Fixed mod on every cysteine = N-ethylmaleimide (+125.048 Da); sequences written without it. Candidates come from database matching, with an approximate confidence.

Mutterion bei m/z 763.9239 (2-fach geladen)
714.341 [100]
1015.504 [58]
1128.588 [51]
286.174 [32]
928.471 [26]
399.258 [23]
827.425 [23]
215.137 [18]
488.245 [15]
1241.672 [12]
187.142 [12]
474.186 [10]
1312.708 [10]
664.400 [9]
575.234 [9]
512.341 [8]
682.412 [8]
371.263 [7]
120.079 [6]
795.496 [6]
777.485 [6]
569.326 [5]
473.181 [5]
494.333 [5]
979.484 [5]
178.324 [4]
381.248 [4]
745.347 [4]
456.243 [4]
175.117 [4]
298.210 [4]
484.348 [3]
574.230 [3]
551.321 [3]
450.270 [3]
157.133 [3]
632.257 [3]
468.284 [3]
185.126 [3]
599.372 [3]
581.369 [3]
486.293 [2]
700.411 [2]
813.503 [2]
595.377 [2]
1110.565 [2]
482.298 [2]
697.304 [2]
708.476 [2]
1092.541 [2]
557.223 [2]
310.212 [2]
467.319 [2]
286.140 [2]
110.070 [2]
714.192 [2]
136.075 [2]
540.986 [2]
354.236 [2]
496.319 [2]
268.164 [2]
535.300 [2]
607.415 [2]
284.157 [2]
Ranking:
- TLAILSTLPEPSER | confident, 99%
Chemical formula: C67H115N17O23; Calculated mass: 1525.8352 Da; Mass error: -1.3 ppm; Backbone bonds with an ion: 9 of 13; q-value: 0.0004; Precursor neutral mass: 1525.833 Da; Order not fixed by the main ion series: T1-L2, P9-E10, P11-E13
Assigned peaks:
157.133: internal LA-CO
175.117: y1
185.126: internal LA
187.142: a2
215.137: b2
268.164: b3-H2O
286.174: b3
298.210: internal LAI
371.263: a4
381.248: b4-H2O
399.258: b4
484.348: a5
488.245: y4
494.333: b5-H2O
512.341: b5
581.369: b6-H2O
599.372: b6
682.412: b7-H2O
697.304: y6-NH3
700.411: b7
714.341: y6
795.496: b8-H2O
813.503: b8
827.425: y7
928.471: y8
1015.504: y9
1110.565: y10-H2O
1128.588: y10
1241.672: y11
1312.708: y12

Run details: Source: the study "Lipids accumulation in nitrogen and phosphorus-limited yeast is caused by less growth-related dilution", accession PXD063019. The study covers Yarrowia lipolytica and Rhodotorula toruloides. Proteolysis: trypsin. Peptide fragmentation: HCD.